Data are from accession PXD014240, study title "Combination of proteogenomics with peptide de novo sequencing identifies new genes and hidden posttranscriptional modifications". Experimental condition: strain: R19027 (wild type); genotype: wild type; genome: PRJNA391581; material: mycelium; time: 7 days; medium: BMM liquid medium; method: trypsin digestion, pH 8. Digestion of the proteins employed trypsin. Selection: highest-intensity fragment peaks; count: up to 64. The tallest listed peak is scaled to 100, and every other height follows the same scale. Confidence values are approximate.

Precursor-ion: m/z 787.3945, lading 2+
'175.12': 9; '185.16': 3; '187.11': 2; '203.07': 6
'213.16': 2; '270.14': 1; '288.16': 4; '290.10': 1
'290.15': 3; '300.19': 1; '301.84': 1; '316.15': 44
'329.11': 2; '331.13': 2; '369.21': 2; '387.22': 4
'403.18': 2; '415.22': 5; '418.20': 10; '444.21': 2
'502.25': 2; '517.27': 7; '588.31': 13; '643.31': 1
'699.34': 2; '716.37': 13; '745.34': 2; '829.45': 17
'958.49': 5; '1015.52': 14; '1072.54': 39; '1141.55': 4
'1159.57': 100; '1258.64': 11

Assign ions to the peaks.
y(11) 1159.57 | b(3) 316.15 | y(10) 1072.54 | y(7) 829.45 | y(9) 1015.52 | y(5) 588.31 | y(6) 716.37 | y(12) 1258.64 | y(3) 418.20 | y(1) 175.12 | y(4) 517.27 | b(2) 203.07 | y(8) 958.49 | b(4) 415.22 | a(3) 288.16 | y(11)-H2O 1141.55 | a(4) 387.22 | y(2) 290.15 | int. LV-CO 185.16 | y(6)-NH3 699.34 | int. SGGE 331.13 | int. VS 187.11 | b(5) 502.25 | b(8) 745.34 | int. LV 213.16 | int. LVS 300.19

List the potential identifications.
SDLVSGGELQAVQDR (high)

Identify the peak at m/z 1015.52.
That peak, m/z 1015.52, is y(9): the last 9 residues (GELQAVQDR), charge 1+.

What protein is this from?
CobW/HypB/UreG nucleotide-binding domain-containing protein (SMACR_00878, A0A8S8ZRJ2), residues 200 to 214.